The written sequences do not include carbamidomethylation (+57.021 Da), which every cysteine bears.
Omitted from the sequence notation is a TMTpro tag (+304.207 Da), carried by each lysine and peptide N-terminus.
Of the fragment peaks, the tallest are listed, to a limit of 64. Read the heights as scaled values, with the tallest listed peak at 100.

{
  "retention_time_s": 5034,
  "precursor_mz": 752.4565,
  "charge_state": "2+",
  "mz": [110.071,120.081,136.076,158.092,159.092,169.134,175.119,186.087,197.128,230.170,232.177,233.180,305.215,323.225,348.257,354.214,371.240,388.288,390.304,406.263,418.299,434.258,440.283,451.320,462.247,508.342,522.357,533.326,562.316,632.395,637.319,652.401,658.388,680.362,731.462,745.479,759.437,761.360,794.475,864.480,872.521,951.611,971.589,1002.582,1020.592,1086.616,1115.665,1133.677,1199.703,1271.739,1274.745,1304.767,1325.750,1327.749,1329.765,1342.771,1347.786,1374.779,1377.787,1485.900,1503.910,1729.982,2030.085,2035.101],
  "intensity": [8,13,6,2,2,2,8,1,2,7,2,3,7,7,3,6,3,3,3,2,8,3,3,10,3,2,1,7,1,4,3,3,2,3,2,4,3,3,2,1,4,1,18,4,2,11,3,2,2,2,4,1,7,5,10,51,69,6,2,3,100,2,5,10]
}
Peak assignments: parent = 1503.910 | y9 = 971.589 | y10 = 1086.616 | y1 = 175.119 | b1 = 418.299 | intact tag = 305.215 | b2 = 533.326 | y3-NH3 = 354.214 | b4 = 745.479 | y8 = 872.521 | b3 = 632.395 | b7-H2O = 1002.582 | y7 = 759.437 | a1 = 390.304 | y3 = 371.240 | b8-H2O = 1115.665 | b7 = 1020.592 | y6 = 658.388 | y1-NH3 = 158.092 | b8 = 1133.677
Peptide candidates: {"IDVLTSSLPVR": "secure"}
Modified residues: only the fixed ones | Mass error: -0.6 ppm | Explained intensity: 41% | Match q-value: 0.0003 | Order not shown by the fragments: P9-V10

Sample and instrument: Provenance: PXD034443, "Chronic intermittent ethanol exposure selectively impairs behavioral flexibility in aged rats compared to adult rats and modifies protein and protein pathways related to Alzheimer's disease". Sample: Rattus norvegicus. The digesting enzyme was trypsin. The data come from Q Exactive HF.